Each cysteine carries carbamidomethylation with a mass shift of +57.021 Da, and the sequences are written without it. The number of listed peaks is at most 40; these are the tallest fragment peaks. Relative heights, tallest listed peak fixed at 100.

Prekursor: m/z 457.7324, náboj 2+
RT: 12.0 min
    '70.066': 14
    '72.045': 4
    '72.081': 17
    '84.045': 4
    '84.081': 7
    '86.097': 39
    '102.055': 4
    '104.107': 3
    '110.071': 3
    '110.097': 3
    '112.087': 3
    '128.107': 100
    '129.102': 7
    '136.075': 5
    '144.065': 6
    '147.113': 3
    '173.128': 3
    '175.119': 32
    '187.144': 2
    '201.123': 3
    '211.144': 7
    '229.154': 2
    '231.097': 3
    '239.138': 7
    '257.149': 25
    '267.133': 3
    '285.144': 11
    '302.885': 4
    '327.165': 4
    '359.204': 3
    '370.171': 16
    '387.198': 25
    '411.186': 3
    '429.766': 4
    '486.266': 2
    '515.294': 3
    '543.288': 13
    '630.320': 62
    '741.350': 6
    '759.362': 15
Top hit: [+42.0106]-LESGVPDR (good, 90%)
Source protein: Igk protein (Igk, Q58EU8)
Protein positions: 79-86
Protein's organism: Mus musculus
Order taken from the database: P6-D7
Assigned peaks:
imm(P)	70.07
imm(V)	72.08
imm(E-H2O)	84.05
imm(L/I)	86.10
imm(E)	102.06
imm(R-NH3)	112.09
a1+	128.11
y1+	175.12
a2+	257.15
b2-H2O+	267.13
b2+	285.14
y3-NH3+	370.17
y3+	387.20
b4-H2O+	411.19
y4+	486.27
y5+	543.29
y6+	630.32
y7-H2O+	741.35
y7+	759.36

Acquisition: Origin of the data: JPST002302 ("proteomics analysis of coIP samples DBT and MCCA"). The sample was sourced from Mus musculus. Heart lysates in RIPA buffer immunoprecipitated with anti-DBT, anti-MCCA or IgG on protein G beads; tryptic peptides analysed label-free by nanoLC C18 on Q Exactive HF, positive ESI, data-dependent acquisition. The sample: genotype: wild type; treatment: IgG control pull-down. The peptides result from digestion with trypsin. Fragmented using HCD.